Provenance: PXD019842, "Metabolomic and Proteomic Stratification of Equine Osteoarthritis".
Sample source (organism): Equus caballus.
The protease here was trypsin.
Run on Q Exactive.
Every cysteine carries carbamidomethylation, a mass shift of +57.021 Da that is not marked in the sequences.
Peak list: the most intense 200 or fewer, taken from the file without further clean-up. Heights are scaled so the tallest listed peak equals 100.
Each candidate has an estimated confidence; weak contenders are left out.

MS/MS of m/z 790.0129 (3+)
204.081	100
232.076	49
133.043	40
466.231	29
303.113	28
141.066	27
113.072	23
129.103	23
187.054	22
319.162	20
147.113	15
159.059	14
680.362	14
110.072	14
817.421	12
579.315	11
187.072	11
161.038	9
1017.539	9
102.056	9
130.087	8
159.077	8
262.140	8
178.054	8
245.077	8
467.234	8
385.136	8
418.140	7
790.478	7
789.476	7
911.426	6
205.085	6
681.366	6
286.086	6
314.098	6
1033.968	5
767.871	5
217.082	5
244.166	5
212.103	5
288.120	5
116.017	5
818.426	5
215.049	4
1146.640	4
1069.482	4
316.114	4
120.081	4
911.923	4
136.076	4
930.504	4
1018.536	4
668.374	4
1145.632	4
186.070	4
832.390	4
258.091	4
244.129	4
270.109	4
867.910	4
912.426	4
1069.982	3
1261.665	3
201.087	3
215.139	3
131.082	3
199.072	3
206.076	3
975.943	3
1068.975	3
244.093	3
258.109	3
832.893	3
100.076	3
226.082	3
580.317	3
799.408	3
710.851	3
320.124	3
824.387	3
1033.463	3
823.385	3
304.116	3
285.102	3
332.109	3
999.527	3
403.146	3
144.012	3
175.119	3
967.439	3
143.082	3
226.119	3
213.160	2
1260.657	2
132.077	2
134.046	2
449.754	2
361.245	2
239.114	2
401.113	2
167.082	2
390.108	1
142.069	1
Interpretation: CAADESAENCDKSLHTLFGDK
Probability correct: 99%
Modifications: only the fixed ones
Error: +2.6 ppm
Share of listed intensity explained: 79%
Cleavages seen: 19 of 20
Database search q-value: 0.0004
Organism: Equus caballus
Observed mass: 2367.017 Da
Marked peaks: a2 at 204.081; b2 at 232.076; a1 at 133.043; y4 at 466.231; b3 at 303.113; internal-SA-H2O at 141.066; y1-H2O at 129.103; y3 at 319.162; y1 at 147.113; y6 at 680.362; imm H at 110.072; y7 at 817.421; y5 at 579.315; internal-AD at 187.072; y9 at 1017.539; imm E at 102.056; y1-NH3 at 130.087; internal-SA at 159.077; y2 at 262.140; internal-DE at 245.077; y4 13C at 467.234; b4 at 418.140; y16++ at 911.426; a2 13C at 205.085; y6 13C at 681.366; internal-DES-H2O at 314.098; y18++ 13C at 1033.968; y13++ at 767.871; internal-ES at 217.082; internal-ESA at 288.120; y7 13C at 818.426; y10 13C at 1146.640; y19++ 13C at 1069.482; internal-ADE at 316.114; imm F at 120.081; y16++ 13C at 911.923; y8 at 930.504; y9 13C at 1018.536; y10 at 1145.632; y14++ at 832.390; y2-H2O at 244.129; internal-ESA-H2O at 270.109; y15++ at 867.910; y16++ 13C2 at 912.426; y19++ 13C2 at 1069.982; y11 13C at 1261.665; internal-AE at 201.087; internal-TL at 215.139; internal-SA-CO at 131.082; internal-ES-H2O at 199.072; y17++ at 975.943; y19++ at 1068.975; internal-EN at 244.093; internal-AAD at 258.109; y14++ 13C at 832.893; internal-EN-H2O at 226.082; y5 13C at 580.317; y7-H2O at 799.408; y12++ at 710.851; internal-FGD at 320.124; y18++ at 1033.463; y14-H2O++ at 823.385; b3 13C at 304.116; b3-H2O at 285.102; internal-DES at 332.109; y9-H2O at 999.527; internal-ADES at 403.146; y17-NH3++ at 967.439; internal-AA at 143.082; y11 at 1260.657; a1 13C at 134.046; internal-HT at 239.114; internal-NCD at 390.108; internal-SA-H2O 13C at 142.069